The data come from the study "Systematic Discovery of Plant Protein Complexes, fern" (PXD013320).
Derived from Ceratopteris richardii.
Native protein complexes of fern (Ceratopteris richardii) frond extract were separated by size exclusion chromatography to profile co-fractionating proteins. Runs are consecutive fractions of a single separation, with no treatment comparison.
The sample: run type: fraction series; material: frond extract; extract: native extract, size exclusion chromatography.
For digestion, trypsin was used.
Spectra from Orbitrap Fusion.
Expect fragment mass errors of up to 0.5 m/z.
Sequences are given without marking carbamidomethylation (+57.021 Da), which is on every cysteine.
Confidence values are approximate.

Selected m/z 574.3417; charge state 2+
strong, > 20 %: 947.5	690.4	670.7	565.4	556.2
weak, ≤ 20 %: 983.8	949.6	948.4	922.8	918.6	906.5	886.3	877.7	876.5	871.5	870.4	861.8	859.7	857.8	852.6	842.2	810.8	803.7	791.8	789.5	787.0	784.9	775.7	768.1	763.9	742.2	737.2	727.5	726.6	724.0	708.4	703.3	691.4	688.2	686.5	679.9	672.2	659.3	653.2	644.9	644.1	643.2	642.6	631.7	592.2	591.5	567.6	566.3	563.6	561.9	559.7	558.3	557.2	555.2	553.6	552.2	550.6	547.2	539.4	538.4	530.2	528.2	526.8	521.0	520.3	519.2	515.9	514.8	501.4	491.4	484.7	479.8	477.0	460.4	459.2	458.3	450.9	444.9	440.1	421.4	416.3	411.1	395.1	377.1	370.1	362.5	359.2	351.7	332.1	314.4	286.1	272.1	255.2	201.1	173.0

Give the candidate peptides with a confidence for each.
SLASVVMSILK (secure, 99%)

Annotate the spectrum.
p-H2O++ at 565.4, y6+ at 690.4, y9+ at 947.5, y8+ at 876.5, b5+ at 458.3, y9+ M+1 at 948.4, y5+ at 591.5, b3+ at 272.1, y4+ at 460.4, b2+ at 201.1, a2+ at 173.0, y8+ M+1 at 877.7, y6+ M+1 at 691.4, b4+ at 359.2, y7+ at 789.5, b7+ at 688.2, b5-H2O+ at 440.1, b9-H2O+ at 870.4, b5+ M+1 at 459.2

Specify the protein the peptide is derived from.
Ribulose bisphosphate carboxylase/oxygenase activase, chloroplastic (KP509_28G001900, A0A8T2RAE8), residues 653 to 663.

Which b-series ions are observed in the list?
b2, b3, b4, b5 and b7.